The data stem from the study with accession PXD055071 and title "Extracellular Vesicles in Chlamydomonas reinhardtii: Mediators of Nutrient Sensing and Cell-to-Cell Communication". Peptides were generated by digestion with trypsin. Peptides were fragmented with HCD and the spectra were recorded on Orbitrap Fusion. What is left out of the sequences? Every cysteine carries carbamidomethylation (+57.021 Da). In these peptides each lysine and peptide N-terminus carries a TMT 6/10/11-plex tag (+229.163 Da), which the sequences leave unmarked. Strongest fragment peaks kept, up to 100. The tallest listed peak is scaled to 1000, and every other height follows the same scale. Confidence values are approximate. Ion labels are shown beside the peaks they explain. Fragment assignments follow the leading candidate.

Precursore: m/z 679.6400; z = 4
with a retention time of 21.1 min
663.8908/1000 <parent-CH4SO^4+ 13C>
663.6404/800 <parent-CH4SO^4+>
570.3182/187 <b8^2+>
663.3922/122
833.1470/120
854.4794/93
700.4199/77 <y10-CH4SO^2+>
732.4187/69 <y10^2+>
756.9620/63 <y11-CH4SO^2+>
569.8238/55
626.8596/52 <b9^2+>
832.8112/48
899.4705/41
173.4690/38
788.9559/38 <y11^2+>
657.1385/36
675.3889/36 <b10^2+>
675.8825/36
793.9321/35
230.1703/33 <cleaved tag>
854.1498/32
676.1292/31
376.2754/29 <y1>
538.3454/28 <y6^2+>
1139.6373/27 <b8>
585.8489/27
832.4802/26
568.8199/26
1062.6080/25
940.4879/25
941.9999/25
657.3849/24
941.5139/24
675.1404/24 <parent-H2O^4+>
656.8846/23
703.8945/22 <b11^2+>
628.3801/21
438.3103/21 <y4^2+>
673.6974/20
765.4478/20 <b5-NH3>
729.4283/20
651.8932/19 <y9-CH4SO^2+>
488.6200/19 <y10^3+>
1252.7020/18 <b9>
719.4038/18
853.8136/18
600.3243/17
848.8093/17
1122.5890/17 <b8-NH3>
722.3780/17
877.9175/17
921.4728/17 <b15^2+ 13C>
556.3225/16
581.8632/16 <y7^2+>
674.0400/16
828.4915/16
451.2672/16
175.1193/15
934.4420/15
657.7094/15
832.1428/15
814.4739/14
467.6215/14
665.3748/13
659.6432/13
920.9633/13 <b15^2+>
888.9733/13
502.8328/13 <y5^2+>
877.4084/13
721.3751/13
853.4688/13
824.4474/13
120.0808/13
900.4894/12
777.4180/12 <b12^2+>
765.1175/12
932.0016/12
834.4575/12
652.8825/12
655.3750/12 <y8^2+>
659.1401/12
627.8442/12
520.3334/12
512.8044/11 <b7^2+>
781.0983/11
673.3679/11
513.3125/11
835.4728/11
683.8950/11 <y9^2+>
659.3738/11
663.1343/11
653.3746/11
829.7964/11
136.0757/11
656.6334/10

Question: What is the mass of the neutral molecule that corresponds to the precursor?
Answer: The expression (m/z − 1.00728) × 4 evaluates to 2714.531 Da.

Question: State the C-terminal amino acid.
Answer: The residue is lysine (K).

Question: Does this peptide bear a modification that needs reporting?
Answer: Yes, specifically oxidation on M12.

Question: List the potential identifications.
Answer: EVRPALEDLPGM(+15.99)SAEAAKK
Estimated confidence: 0.99

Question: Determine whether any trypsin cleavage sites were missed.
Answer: Missed sites: 1, after K18.

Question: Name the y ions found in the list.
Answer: y1, y4, y5, y6, y7, y8, y9, y10 and y11.